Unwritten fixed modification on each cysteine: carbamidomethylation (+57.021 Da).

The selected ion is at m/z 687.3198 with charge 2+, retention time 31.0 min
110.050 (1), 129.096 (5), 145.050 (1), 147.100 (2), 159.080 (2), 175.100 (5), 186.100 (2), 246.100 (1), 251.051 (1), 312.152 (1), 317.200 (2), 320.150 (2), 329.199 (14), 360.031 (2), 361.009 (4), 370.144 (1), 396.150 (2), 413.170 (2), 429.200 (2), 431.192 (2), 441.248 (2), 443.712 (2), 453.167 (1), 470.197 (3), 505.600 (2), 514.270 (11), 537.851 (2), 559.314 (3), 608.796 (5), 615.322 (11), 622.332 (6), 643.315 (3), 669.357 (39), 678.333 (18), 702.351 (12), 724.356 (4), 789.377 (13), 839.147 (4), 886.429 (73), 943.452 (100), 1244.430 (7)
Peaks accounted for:
* 329.199 = y3
* 413.170 = b5-H2O
* 431.192 = b5
* 470.197 = b6-H2O
* 514.270 = y5
* 615.322 = y6
* 702.351 = y7
* 789.377 = y8
* 886.429 = y9
* 943.452 = y10
Proposed peptides:
  TGSGQGPSSTGQPGR | near certain
PTMs: none; Bond coverage: 7 of 14; Source protein: Protein AHNAK2 (AHNAK2, Q8IVF2); Organism: Homo sapiens; Order not fixed by the main ion series: T1-Q5, G11-Q12, P13-R15

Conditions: Sample from Homo sapiens. Experimental condition: material: skin tissue, formalin-fixed paraffin-embedded, laser-capture microdissected; clinical group: cutaneous squamous cell carcinoma tumor. The protease used was trypsin. Which instrument? LTQ Orbitrap.